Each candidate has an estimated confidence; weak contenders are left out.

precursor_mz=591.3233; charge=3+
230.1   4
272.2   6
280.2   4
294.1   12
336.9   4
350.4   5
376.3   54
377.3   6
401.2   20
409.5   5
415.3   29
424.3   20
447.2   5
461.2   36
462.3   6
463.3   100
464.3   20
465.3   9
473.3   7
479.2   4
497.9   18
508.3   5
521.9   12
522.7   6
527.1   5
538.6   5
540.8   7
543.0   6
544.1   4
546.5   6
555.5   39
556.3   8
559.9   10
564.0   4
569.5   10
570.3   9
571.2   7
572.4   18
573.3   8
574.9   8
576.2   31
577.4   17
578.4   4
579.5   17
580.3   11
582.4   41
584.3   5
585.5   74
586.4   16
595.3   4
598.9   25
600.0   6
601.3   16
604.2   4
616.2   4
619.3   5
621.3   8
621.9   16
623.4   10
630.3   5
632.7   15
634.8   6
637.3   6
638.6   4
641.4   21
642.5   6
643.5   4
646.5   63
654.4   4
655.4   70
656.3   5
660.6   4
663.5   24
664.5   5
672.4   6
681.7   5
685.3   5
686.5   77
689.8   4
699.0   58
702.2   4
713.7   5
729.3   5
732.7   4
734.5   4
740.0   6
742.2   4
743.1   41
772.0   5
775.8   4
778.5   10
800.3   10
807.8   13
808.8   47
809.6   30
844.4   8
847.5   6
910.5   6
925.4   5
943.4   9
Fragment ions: 463.3 = y2 | 585.5 = parent-H2O(3+) | 655.4 = b11(2+) | 699.0 = b12(2+) | 376.3 = y1 | 555.5 = b9(2+) | 576.2 = y3 | 415.3 = b7-H2O(2+) | 598.9 = b10(2+) | 663.5 = y4 | 464.3 = y2 iso1 | 424.3 = b7(2+) | 497.9 = b8(2+) | 601.3 = b5-H2O | 294.1 = b2 | 778.5 = y5 | 847.5 = b7 | 377.3 = y1 iso1 | 619.3 = b5 | 664.5 = y4 iso1 | 925.4 = y6
Sequences that fit:
1. HRPDLLDFDSLSK[TMT6plex] (confidence 0.99)
Monoisotopic mass: 1770.9467 Da | Mass error: +0.8 ppm | Matched intensity: 42% | Bond coverage: 8 of 12 | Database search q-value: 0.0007 | Neutral mass: 1770.948 Da | Order taken from the database: H1-R2, P3-L5, L6-D7

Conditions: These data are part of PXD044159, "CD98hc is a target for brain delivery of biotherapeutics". The sample was prepared from Homo sapiens. Protein cleavage by trypsin. For these measurements the instrument was Orbitrap Fusion and fragmentation was done by CID. Low-resolution MS/MS; allow 0.5 m/z on fragment masses.